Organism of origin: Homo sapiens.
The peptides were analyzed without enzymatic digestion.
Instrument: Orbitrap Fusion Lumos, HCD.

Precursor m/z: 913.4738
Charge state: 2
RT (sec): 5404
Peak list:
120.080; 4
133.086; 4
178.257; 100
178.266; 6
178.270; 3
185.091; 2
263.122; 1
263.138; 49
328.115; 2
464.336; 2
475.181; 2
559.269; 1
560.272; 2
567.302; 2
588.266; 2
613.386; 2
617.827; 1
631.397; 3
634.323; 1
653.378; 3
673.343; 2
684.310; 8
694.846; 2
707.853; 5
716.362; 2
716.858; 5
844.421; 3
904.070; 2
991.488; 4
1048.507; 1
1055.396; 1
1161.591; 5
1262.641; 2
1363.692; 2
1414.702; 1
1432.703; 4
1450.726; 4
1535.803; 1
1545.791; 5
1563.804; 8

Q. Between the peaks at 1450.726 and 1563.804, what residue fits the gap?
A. Spacing 113.078 -> leucine or isoleucine (L/I), residue mass 113.084.

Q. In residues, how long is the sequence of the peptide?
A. 16 residues in total.

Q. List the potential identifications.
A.
* FPDDLKQFGLTTSIPF: 0.99

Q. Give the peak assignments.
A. 120.080: imm. F; 263.138: y2; 328.115: internal-PDD; 475.181: b4; 560.272: a5; 588.266: b5; 673.343: b12-H2O 2+; 716.362: b6; 716.858: b13-H2O 2+; 844.421: b7; 991.488: b8; 1048.507: b9; 1161.591: b10; 1262.641: b11; 1363.692: b12; 1432.703: b13-H2O; 1450.726: b13; 1535.803: a14; 1545.791: b14-H2O; 1563.804: b14